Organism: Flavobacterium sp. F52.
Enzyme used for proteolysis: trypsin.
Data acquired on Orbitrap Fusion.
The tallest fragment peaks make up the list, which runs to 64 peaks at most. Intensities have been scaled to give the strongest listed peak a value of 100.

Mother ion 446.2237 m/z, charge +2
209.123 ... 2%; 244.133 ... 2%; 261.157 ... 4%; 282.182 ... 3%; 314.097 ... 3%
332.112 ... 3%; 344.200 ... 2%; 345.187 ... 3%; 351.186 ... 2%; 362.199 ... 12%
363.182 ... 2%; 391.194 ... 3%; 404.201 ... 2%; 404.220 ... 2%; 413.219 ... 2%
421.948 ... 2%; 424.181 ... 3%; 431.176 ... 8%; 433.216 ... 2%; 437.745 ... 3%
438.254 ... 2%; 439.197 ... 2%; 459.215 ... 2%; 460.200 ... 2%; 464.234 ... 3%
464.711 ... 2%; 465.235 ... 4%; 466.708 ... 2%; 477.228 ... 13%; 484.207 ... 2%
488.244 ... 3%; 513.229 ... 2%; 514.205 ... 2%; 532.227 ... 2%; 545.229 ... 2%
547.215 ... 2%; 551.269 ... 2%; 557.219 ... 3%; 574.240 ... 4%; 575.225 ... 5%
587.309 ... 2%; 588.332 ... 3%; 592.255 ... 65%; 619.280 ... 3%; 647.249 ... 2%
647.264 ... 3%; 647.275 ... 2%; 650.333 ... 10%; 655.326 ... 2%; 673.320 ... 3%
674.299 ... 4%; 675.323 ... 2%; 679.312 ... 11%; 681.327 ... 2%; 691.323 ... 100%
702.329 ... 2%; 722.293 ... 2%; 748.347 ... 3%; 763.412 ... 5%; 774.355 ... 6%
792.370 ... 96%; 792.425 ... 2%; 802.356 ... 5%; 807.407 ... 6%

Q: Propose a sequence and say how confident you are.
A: VTVDDTNK (high)

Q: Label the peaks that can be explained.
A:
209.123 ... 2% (n/a); 244.133 ... 2% (n/a); 261.157 ... 4% (y2); 282.182 ... 3% (b3-H2O); 314.097 ... 3% (n/a)
332.112 ... 3% (n/a); 344.200 ... 2% (n/a); 345.187 ... 3% (n/a); 351.186 ... 2% (n/a); 362.199 ... 12% (y3)
363.182 ... 2% (n/a); 391.194 ... 3% (n/a); 404.201 ... 2% (n/a); 404.220 ... 2% (n/a); 413.219 ... 2% (n/a)
421.948 ... 2% (n/a); 424.181 ... 3% (n/a); 431.176 ... 8% (int TVDD); 433.216 ... 2% (n/a); 437.745 ... 3% (n/a)
438.254 ... 2% (n/a); 439.197 ... 2% (n/a); 459.215 ... 2% (y4-H2O); 460.200 ... 2% (y4-NH3); 464.234 ... 3% (n/a)
464.711 ... 2% (n/a); 465.235 ... 4% (n/a); 466.708 ... 2% (n/a); 477.228 ... 13% (y4); 484.207 ... 2% (n/a)
488.244 ... 3% (n/a); 513.229 ... 2% (n/a); 514.205 ... 2% (n/a); 532.227 ... 2% (n/a); 545.229 ... 2% (n/a)
547.215 ... 2% (n/a); 551.269 ... 2% (n/a); 557.219 ... 3% (n/a); 574.240 ... 4% (y5-H2O); 575.225 ... 5% (y5-NH3)
587.309 ... 2% (n/a); 588.332 ... 3% (n/a); 592.255 ... 65% (y5); 619.280 ... 3% (n/a); 647.249 ... 2% (n/a)
647.264 ... 3% (n/a); 647.275 ... 2% (n/a); 650.333 ... 10% (n/a); 655.326 ... 2% (n/a); 673.320 ... 3% (n/a)
674.299 ... 4% (y6-NH3); 675.323 ... 2% (n/a); 679.312 ... 11% (n/a); 681.327 ... 2% (n/a); 691.323 ... 100% (y6)
702.329 ... 2% (n/a); 722.293 ... 2% (n/a); 748.347 ... 3% (n/a); 763.412 ... 5% (n/a); 774.355 ... 6% (y7-H2O)
792.370 ... 96% (y7); 792.425 ... 2% (n/a); 802.356 ... 5% (n/a); 807.407 ... 6% (n/a)

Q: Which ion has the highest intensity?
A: For m/z 691.323, the assignment is y6: the last 6 residues (VDDTNK), charge 1+.

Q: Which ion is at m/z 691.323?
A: You are looking at y6 at m/z 691.323, which corresponds to the last 6 residues (VDDTNK), charge 1+.

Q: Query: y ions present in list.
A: y2, y3, y4, y5, y6 and y7.